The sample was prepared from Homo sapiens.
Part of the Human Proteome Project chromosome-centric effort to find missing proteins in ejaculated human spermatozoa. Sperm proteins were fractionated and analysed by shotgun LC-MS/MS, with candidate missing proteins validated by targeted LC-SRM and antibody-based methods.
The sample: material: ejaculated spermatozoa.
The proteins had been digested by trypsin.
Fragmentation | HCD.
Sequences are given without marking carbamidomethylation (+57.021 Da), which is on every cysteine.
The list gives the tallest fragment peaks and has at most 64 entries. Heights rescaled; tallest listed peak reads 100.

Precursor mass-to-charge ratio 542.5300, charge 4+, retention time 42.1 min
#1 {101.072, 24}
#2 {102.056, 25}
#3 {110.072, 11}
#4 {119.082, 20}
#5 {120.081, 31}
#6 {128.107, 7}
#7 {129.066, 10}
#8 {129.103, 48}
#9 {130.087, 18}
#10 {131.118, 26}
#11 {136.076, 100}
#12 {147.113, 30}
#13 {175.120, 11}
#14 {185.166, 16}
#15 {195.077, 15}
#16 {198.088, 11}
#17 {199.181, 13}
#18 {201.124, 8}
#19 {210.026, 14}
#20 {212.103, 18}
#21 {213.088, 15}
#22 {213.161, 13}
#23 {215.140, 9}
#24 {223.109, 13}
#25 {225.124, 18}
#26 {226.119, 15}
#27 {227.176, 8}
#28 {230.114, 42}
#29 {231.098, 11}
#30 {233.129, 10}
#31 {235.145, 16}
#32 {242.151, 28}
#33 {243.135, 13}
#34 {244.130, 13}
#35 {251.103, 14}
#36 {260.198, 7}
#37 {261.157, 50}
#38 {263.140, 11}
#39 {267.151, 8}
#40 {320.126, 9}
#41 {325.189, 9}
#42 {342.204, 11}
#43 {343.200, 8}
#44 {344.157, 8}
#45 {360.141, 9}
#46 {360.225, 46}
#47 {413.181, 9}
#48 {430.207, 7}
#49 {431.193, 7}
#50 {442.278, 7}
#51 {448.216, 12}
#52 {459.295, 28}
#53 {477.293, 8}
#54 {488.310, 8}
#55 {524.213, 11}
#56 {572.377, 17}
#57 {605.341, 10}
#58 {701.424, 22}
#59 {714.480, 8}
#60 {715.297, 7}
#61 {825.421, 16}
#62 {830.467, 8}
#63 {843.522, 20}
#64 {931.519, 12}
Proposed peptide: TQGGSQSSYVLQTEELVVNK
Confidence: almost certain
Modifications: none
Formula: C92H151N25O35
Error: +4.8 ppm
Species: Homo sapiens
Order taken from the database: T1-Q2, Q6-Q12
Peak assignments: {"imm(Y)": 136.076, "y2": 261.157, "y1-H2O": 129.103, "y3": 360.225, "b2": 230.114, "y1": 147.113, "internal-LQ": 242.151, "y4": 459.295, "imm(E)": 102.056, "imm(Q)": 101.072, "y6": 701.424, "b2-H2O": 212.103, "internal-EL-H2O": 225.124, "y1-NH3": 130.087, "y5": 572.377, "internal-VL-CO": 185.166, "internal-YV-CO": 235.145, "b2-NH3": 213.088, "internal-SY": 251.103, "internal-EL": 243.135, "internal-SY-CO": 223.109, "y2-NH3": 244.130, "internal-VL": 213.161, "y8": 931.519, "internal-TE": 231.098, "internal-ELV": 342.204, "internal-YV": 263.140, "internal-TEE": 360.141, "b5-H2O": 413.181, "internal-EL-CO": 215.140, "y7": 830.467, "y3-NH3": 343.200, "b4": 344.157, "b5": 431.193, "b8-H2O": 715.297}